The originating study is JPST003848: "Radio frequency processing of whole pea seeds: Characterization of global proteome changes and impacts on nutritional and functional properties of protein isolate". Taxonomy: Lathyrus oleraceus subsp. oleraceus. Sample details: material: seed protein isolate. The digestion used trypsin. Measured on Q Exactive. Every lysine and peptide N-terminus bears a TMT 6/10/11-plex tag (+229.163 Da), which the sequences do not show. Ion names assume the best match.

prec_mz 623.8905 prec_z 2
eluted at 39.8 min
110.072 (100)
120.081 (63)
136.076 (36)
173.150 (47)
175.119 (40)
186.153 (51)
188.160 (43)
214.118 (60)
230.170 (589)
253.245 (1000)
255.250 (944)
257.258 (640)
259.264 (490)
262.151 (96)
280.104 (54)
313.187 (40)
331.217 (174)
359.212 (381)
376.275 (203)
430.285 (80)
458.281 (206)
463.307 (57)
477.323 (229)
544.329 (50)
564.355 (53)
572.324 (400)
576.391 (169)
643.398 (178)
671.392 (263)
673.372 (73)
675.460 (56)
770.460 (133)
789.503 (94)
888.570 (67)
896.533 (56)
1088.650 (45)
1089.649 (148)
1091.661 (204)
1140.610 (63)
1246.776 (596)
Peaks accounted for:
- y1, 376.28
- y2, 477.32
- y3, 576.39
- y4, 675.46
- y5, 789.50
- y6, 888.57
- b1, 359.21
- b2, 458.28
- b3, 572.32
- b4, 671.39
- b5, 770.46
- a1, 331.22
- a2, 430.29
- a3, 544.33
- a4, 643.40
- p, 1246.78
- internal-VNV, 313.19
- tag ion, 230.17
Best match: EVNVVTK
Posterior probability: 0.99
Formula: C50[13C]8H101N11[15N]2O16; Cleavages seen: 6 of 6